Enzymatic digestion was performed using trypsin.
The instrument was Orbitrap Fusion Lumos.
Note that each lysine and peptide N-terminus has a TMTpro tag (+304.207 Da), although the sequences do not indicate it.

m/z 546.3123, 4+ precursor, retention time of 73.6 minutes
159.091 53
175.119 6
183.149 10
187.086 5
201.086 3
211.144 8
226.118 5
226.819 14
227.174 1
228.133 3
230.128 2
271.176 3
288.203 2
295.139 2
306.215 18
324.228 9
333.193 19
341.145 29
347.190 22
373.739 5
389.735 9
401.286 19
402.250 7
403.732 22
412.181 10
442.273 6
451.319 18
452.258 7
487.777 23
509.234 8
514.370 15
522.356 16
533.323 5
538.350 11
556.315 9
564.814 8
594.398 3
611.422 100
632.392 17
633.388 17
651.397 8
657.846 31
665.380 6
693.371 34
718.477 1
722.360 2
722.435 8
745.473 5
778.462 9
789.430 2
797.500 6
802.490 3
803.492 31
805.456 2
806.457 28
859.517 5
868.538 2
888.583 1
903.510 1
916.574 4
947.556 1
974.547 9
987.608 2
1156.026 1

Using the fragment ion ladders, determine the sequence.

Since the precursor at m/z 546.3123 has charge 4+, its neutral mass is 2181.220 Da.

We read the y series from the C-terminus, starting from water plus a proton (19.018):
y1 175.119: +156.101 = R
y2 288.203: +113.084 = L/I
y3 401.286: +113.083 = L/I
y4 514.370: +113.084 = L/I
y5 611.422: +97.052 = P
y6 797.500: +186.078 = W
y7 868.538: +71.038 = A
What remains between the final y ion and the whole peptide (MH+)? 1313.69 = residues left unassigned

Series: b; read from: N-terminus; start: a proton (1.007):
b1 442.273: +441.266 = H with the terminal +304.21
b2 556.315: +114.042 = N
b3 693.371: +137.056 = H
b4 806.457: +113.086 = L/I
b5 903.510: +97.053 = P
b6 974.547: +71.037 = A

Joining the ladders at b 974.547 and y 868.538: 340.15 = residues left unassigned

These singly charged ions give only part of the sequence: HNHLPA<340.15>AWPLLLR. Each L may be isoleucine.

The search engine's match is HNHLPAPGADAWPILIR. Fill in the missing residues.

340.15 = PGAD (calculated 340.138)
The whole peptide comes to 2181.213 Da, against 2181.220 measured.

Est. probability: 0.99
Peak assignments: imm(W) 159.091 | y1 175.119 | LP-CO internal 183.149 | LP internal 211.144 | APG internal 226.118 | IL internal 227.174 | y2-NH3 271.176 | y2 288.203 | y5²⁺ 306.215 | PIL internal 324.228 | PGAD internal 341.145 | b3²⁺ 347.190 | y3 401.286 | b4²⁺ 403.732 | PGADA internal 412.181 | b1 442.273 | b5²⁺ 452.258 | b6²⁺ 487.777 | PAPGAD internal 509.234 | y4 514.370 | b2 556.315 | b8²⁺ 564.814 | y5-NH3 594.398 | y5 611.422 | b10²⁺ 657.846 | a3 665.380 | b3 693.371 | a4 778.462 | b4-NH3 789.430 | y6 797.500 | b4 806.457 | y7 868.538 | b5 903.510 | b6 974.547
Further peaks fit a co-eluting peptide: GLTGLGLAEAK/3 at m/z 546.67, with y1 451.319 | y2 522.356 | b4 633.388 | y3 651.397 | y4 722.435 | b6 803.492 | b7 916.574 | b8 987.608